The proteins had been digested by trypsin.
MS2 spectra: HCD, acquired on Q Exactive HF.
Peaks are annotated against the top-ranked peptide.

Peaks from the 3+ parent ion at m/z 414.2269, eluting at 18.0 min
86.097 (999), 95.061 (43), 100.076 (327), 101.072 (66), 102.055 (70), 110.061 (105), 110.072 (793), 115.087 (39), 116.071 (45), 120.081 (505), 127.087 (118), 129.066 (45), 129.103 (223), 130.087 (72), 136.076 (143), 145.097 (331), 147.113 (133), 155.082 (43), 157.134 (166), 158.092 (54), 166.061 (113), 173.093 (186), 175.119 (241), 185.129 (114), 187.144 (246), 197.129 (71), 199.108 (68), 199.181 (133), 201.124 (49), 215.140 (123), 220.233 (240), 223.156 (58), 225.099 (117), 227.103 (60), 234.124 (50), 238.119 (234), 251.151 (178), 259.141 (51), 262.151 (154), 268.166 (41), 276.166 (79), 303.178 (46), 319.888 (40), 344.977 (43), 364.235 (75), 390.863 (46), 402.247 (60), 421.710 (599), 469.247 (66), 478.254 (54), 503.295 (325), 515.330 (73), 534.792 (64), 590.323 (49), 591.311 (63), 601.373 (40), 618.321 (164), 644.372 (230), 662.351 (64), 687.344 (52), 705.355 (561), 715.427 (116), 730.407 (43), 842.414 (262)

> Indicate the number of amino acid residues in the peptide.
It contains 12 residues.

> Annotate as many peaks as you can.
175.12  y1 +R
276.17  y2 +T
503.30  y5 +GGL
618.32  y6 +D
705.36  y7 +S
842.41  y8 +H
421.71  y8^2
478.25  y9^2 +I
534.79  y10^2 +L
173.09  b2 +AT
158.09  y1-NH3
259.14  y2-NH3
687.34  y7-H2O
469.25  y9-H2O^2
155.08  b2-H2O
268.17  b3-H2O
303.18  b6-H2O^2
145.10  a2
187.14  internal TL-CO
197.13  internal TL-H2O
215.14  internal TL
223.16  internal IH-CO
225.10  internal HS
251.15  internal IH
364.24  internal LIH
86.10  L/I immonium
110.07  H immonium

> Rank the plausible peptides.
ATLIHSDGGLTR
Confidence: 99%
Other candidates: none in contention